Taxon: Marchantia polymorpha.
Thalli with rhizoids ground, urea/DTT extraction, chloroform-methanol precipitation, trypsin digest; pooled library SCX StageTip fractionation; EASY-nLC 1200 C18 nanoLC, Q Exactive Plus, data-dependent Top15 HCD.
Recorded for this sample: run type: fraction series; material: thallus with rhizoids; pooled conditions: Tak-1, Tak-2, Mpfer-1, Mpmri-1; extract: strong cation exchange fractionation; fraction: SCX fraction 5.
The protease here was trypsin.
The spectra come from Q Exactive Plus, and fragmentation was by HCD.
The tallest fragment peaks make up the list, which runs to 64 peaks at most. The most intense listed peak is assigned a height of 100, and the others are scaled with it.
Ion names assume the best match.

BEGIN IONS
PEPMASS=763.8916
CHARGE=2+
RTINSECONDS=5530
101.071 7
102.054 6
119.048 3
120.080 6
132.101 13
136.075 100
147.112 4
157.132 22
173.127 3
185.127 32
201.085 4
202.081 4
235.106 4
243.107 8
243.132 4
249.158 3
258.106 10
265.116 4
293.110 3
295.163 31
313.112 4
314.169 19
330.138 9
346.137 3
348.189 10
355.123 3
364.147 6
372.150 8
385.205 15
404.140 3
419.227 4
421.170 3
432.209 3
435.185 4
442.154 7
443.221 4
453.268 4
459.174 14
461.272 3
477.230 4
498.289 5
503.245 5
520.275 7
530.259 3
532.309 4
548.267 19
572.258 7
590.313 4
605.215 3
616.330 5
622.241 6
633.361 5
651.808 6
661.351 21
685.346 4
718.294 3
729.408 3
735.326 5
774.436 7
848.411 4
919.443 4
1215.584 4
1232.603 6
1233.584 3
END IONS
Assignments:
ion	m/z
y1	132.101
y2	295.163
b2	185.127
b3	314.169
b4	385.205
b5	548.267
b6	661.351
b7	774.436
b11	1232.603
y6-H2O	735.326
y7-H2O	848.411
b5-H2O	530.259
b11-NH3	1215.584
a2	157.132
a5	520.275
a6	633.361
internal EA	201.085
internal SN	202.081
internal AY	235.106
internal NQ	243.107
internal LE	243.132
internal QE	258.106
internal EY-CO	265.116
internal EY	293.110
internal SNQ	330.138
internal EAY-H2O	346.137
internal AYL	348.189
internal EAY	364.147
internal NQE	372.150
internal QEY	421.170
internal LSNQ	443.221
internal AYLL	461.272
internal LEAY	477.230
immonium Q	101.071
immonium E	102.054
immonium Y	136.075
Peptide matches:
  ALEAYLLSNQEYL: 99%
Modified residues: none; Formula: C70H107N15O23; Precursor error: +1.5 ppm; Bond coverage: 8 of 12; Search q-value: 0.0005; Source protein: Bet v I/Major latex protein domain-containing protein (AXG93_93s1360, A0A176WS92); Residues: 143-155; Protein's organism: Marchantia polymorpha; Residues whose order the peaks leave open: A1-L2, S8-E11